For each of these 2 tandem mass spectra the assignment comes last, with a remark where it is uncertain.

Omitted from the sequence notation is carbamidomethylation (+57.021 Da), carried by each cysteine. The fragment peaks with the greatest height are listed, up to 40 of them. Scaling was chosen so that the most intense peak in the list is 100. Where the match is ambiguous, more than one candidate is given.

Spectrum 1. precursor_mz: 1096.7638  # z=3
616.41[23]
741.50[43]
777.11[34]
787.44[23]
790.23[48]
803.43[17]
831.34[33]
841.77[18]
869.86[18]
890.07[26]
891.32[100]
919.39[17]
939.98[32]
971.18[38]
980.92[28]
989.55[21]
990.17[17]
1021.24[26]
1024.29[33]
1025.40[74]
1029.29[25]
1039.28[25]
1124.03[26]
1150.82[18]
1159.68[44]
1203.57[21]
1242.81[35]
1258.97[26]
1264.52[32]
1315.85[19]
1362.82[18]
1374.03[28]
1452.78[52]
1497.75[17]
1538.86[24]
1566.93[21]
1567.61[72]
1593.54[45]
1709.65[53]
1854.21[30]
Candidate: QPSM[Oxidation]GYGGGGGS[Phospho]AATGFAADPGNAAAGGGGGFEDEF [25%]; QPS[Phospho]M[Oxidation]GYGGGGGSAATGFAADPGNAAAGGGGGFEDEF [20%]; QPSM[Oxidation]GYGGGGGSAAT[Phospho]GFAADPGNAAAGGGGGFEDEF [10%]
Marked peaks (first sequence): 777.11 b18-H3PO4^2; 790.23 b17^2; 869.86 b20-H3PO4^2; 891.32 b10-NH3; 971.18 y10; 1039.28 b24-H3PO4^2; 1124.03 b25^2; 1159.68 b26^2; 1203.57 b13; 1264.52 b30-H2O^2; 1452.78 y16; 1497.75 b34^2; 1567.61 y17; 1709.65 y19

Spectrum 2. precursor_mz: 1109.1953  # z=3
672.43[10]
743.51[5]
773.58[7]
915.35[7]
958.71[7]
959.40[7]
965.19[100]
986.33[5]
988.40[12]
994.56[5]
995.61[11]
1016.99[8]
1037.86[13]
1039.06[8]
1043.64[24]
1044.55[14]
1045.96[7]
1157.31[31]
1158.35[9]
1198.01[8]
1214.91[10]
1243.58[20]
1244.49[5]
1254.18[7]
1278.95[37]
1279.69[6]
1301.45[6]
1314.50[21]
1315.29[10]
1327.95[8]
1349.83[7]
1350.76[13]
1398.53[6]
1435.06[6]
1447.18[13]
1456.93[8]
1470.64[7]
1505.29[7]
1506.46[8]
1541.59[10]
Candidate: S[Phospho]VS[Phospho]PPAAGADPAAAAAQQQHAAAVAAAAAAAAAAAVK [90%]
Marked peaks: 672.43 y8; 743.51 y9; 915.35 b10-H3PO4; 965.19 y34^3; 1037.86 y24^2; 1157.31 y27^2; 1214.91 y28^2; 1243.58 b28-H3PO4^2; 1278.95 y30^2; 1314.50 y31^2 or b30-H3PO4^2; 1327.95 b29^2; 1447.18 y34^2; 1505.29 b34^2; 1541.59 b36-H3PO4^2

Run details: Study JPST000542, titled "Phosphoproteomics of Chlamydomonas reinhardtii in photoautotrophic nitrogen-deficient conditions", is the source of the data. Sample conditions: organism: Chlamydomonas reinhardtii; material: cells; genotype: tar1-1 mutant; medium: photoautotrophic, nitrogen-deficient, air with 5% CO2. Protease for the digest: trypsin. Analysis was carried out on LTQ Orbitrap. Fragment tolerance: 0.5 m/z.